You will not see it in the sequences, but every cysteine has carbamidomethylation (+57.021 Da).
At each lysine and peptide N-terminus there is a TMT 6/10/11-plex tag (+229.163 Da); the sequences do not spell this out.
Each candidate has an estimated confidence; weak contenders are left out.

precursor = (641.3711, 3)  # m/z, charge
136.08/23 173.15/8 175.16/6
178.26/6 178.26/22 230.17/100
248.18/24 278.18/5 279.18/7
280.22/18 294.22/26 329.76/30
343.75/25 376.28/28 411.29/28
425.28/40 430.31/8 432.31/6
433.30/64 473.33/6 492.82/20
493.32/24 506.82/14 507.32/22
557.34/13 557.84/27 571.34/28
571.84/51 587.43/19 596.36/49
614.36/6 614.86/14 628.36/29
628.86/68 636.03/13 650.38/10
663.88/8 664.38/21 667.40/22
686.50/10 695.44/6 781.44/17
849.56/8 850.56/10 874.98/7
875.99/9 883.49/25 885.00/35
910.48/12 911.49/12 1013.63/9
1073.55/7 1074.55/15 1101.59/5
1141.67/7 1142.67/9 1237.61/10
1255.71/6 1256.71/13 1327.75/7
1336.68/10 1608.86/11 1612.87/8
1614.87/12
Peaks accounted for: 136.08 = imm Y, 230.17 = cleaved tag, 294.22 = b1++, 343.75 = b2++, 376.28 = y1+, 425.28 = b3++, 433.30 = y2+, 506.82 = b4++, 571.34 = b5++, 587.43 = b1+, 596.36 = y3+, 628.36 = b6++, 663.88 = b7++, 667.40 = y4+, 686.50 = b2+, 781.44 = y5+, 849.56 = b3+, 910.48 = y6+, 911.49 = y6+ M+1, 1073.55 = y7+, 1141.67 = b5+, 1142.67 = b5+ M+1, 1255.71 = b6+
What it could be:
1. KVYYENAYGK - near certain, 99%
Modifications: only the fixed ones
Elemental formula: C82[13C]12H143N16[15N]3O23
Calculated mass: 1921.0918 Da
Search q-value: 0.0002
Precursor neutral mass: 1921.091 Da
Residues whose order the peaks leave open: none

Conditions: Sample species: Cricetulus griseus. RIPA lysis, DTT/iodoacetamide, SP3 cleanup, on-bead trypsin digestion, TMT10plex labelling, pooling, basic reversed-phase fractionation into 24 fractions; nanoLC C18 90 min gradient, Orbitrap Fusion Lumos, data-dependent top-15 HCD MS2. Sample conditions: tmt channels: CHO-K1-IgG cells, CHL-YN-IgG cells, lung tissue (triplicates); fraction: 12. The enzyme used for digestion was trypsin. Instrument used: Orbitrap Fusion Lumos. Fragmentation used: HCD.